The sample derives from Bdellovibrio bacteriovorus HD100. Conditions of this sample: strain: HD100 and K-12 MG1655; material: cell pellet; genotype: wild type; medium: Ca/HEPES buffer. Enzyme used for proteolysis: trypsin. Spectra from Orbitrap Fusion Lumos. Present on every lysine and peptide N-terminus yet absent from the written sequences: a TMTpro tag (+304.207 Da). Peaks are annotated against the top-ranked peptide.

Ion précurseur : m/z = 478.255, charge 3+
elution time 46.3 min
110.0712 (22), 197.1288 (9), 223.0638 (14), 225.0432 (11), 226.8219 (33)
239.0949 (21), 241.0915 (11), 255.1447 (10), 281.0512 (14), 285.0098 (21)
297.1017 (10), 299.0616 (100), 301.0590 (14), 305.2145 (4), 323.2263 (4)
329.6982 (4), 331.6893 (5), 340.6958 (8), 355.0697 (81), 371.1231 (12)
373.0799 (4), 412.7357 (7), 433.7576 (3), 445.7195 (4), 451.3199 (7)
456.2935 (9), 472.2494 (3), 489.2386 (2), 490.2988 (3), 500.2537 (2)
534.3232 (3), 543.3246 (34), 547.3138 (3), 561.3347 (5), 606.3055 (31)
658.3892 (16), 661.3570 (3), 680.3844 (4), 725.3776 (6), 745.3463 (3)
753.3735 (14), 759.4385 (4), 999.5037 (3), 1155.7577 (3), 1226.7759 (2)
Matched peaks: immonium H 110.0712, y2-NH3+ 255.1447, intact tag 305.2145, y6-H2O++ 331.6893, y6++ 340.6958, b5++ 445.7195, y4+ 456.2935, precursor-H2O+++ 472.2494, b6++ 489.2386, y9++ 500.2537, y5+ 543.3246, b3+ 606.3055, y6+ 680.3844, a4+ 725.3776, b4+ 753.3735, y9+ 999.5037
Likeliest peptide: EGDFHSALPR
Match probability: 99%
Chemical formula: C57[13C]7H98N16[15N]2O19 | Explained intensity: 27% | Cleavages seen: 5 of 9 | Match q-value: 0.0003 | Organism: Bdellovibrio bacteriovorus | Observed mass: 1431.743 Da